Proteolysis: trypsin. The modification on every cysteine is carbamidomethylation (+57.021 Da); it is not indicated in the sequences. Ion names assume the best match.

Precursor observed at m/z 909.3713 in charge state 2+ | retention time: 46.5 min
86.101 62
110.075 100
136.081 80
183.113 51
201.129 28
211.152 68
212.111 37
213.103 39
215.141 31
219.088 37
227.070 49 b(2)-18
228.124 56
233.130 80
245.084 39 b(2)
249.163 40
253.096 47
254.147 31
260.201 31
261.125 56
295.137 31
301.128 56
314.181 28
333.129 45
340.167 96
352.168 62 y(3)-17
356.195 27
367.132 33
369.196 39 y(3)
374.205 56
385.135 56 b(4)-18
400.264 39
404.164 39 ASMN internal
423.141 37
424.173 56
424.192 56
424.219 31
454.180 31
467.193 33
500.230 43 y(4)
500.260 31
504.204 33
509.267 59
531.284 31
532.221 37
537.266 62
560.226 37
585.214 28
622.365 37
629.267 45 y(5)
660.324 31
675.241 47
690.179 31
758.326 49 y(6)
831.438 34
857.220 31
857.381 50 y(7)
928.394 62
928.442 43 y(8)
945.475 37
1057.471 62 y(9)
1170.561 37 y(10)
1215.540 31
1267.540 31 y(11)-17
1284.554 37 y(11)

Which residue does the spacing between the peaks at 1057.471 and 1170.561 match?
gap=113.090; residue=leucine or isoleucine (L/I); residue mass=113.084

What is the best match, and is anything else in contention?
{"EDASMNLEAVEEMHGR": 0.90}

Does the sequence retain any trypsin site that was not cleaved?
No missed cleavages.